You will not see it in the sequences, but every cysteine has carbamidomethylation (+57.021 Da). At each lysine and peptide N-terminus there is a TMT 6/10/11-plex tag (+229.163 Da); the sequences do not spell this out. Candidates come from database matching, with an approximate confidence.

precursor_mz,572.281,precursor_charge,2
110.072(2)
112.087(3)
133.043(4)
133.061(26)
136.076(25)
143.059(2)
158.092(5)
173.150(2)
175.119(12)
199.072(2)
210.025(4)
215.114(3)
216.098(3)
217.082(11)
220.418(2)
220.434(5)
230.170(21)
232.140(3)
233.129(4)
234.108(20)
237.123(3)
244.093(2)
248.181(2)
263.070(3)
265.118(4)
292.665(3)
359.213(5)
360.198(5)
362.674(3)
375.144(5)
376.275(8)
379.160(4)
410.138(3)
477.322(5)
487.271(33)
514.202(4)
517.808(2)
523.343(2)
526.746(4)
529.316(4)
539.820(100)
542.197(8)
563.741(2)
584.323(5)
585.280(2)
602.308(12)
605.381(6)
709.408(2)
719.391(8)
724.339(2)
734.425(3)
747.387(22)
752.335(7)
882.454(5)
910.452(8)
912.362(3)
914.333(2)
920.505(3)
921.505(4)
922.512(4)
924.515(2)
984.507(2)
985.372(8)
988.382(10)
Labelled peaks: y1 +N at 133.06, y2 +T at 234.11, b1 +E at 359.21, b2 +Q at 487.27, b3 +P at 584.32, b4 +Y at 747.39, b5 +Y at 910.45, y2-H2O at 216.10, y2-NH3 at 217.08, y3-H2O at 379.16, a4 at 719.39, a5 at 882.45, imm(Y) at 136.08, tag ion at 230.17
Candidates, best first:
1. EQPYYTN: confident
Theoretical neutral mass: 1142.5447 Da | Intensity explained: 40% | Cleavages seen: 6 of 6 | Termini: one end was not made by the enzyme | Residues the ladder does not order: none

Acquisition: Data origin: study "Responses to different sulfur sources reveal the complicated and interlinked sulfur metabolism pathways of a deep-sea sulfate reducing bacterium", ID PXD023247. The sample is from Oceanidesulfovibrio marinus. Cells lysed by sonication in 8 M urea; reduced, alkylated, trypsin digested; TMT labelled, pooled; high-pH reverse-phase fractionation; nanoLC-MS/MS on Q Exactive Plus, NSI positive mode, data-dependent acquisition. The sample: run type: fraction series; strain: CS1; material: cells. enzyme=trypsin. Instrument: Q Exactive Plus, HCD.